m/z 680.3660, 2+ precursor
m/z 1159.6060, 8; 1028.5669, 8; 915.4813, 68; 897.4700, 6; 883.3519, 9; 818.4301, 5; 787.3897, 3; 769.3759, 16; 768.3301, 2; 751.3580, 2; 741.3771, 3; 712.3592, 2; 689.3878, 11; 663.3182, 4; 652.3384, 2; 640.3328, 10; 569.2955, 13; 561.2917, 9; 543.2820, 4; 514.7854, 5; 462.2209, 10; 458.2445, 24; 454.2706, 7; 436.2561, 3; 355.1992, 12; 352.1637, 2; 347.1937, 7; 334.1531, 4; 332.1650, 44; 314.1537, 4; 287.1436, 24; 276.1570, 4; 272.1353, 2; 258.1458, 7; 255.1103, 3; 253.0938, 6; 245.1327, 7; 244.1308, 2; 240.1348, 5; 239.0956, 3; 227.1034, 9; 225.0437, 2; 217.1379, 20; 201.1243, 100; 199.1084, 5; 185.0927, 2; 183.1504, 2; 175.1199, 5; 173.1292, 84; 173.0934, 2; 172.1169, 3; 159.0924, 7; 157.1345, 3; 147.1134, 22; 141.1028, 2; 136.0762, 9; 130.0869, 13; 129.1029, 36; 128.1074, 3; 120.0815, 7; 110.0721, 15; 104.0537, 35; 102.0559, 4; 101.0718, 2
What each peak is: 147.1134 = y1 +K; 276.1570 = y2 +E; 347.1937 = y3 +A; 462.2209 = y4 +D; 561.2917 = y5 +V; 689.3878 = y6 +K; 818.4301 = y7 +E; 915.4813 = y8 +P; 458.2445 = y8++; 1028.5669 = y9 +L; 514.7854 = y9++; 1159.6060 = y10 +M; 201.1243 = b2 +SI; 332.1650 = b3 +M; 129.1029 = y1-H2O; 130.0869 = y1-NH3; 258.1458 = y2-H2O; 543.2820 = y5-H2O; 897.4700 = y8-H2O; 314.1537 = b3-H2O; 173.1292 = a2; 199.1084 = internal PE-CO; 217.1379 = internal IM-CO; 227.1034 = internal PE; 245.1327 = internal IM; 355.1992 = internal PEK; 454.2706 = internal PEKV; 569.2955 = internal PEKVD; 640.3328 = internal PEKVDA; 102.0559 = immonium E; 104.0537 = immonium M
Top candidate: SIMLPEKVDAEK
Chance of being right: 99%
Other contenders: nothing close
PTMs: none
Formula: C59H102N14O20S
Theoretical neutral mass: 1358.7116 Da
Precursor mass error: +4.3 ppm
From protein: Similar to small heat shock protein (hsp, Q1PVQ2)
Observed mass: 1358.717 Da
Residues whose order the peaks leave open: S1-I2

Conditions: The study covers Candidatus Kuenenia stuttgartensis and Candidatus Brocadia sapporoensis. Recorded for this sample: material: enrichment culture biomass. The protease here was trypsin. Instrument: Q Exactive; fragmentation: HCD.